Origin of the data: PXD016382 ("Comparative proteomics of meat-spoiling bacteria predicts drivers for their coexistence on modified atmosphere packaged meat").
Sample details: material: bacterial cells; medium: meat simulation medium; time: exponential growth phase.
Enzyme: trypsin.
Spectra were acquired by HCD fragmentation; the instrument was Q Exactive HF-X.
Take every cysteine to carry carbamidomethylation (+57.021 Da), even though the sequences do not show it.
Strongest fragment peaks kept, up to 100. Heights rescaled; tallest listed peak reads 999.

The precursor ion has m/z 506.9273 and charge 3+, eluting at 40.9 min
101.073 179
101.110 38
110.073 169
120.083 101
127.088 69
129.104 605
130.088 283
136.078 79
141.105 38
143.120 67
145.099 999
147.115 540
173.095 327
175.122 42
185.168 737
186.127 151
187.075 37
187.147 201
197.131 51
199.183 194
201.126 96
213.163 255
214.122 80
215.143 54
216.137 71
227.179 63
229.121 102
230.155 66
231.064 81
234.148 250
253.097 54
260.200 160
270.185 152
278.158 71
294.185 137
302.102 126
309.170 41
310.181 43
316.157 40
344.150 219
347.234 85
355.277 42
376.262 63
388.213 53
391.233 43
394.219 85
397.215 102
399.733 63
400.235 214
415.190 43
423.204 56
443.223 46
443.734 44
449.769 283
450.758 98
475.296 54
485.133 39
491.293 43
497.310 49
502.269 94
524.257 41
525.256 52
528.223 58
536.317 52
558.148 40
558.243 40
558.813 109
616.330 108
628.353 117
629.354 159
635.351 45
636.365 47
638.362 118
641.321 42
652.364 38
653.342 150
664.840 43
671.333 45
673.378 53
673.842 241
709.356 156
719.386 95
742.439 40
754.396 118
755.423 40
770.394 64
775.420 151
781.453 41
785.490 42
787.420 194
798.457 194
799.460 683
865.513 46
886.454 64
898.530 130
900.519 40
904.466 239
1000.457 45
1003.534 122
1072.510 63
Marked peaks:
mz,ion
145.099,a2
129.104,y1-H2O
147.115,y1
173.095,b2
130.088,y1-NH3
234.148,y2
673.842,y11++
904.466,y7
344.150,internal-DDL
101.073,immonium Q
110.073,immonium H
709.356,y12++
775.420,y6
302.102,internal-ADD
1003.534,y8
638.362,y5
558.813,y9++
616.330,y10++
502.269,y8++
347.234,y3
136.078,immonium Y
216.137,y2-H2O
886.454,y7-H2O
475.296,y4
388.213,y6++
443.223,internal-DDLV
443.734,y7-H2O++
664.840,y11-H2O++
415.190,internal-ADDL
101.110,immonium K
Sequence: TADDLVEHYQLSK
Confidence: 0.99
Mods: none | Elemental formula: C66H103N17O24 | Intensity explained: 44% | Bonds covered: 12 of 12 | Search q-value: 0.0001 | Order taken from the database: none
Another precursor seems to contribute: LLNHFEIK (2+, m/z 507.30): b2 227.179, y2 260.200, y4 536.317, y5 673.378, b6 754.396, y6 787.420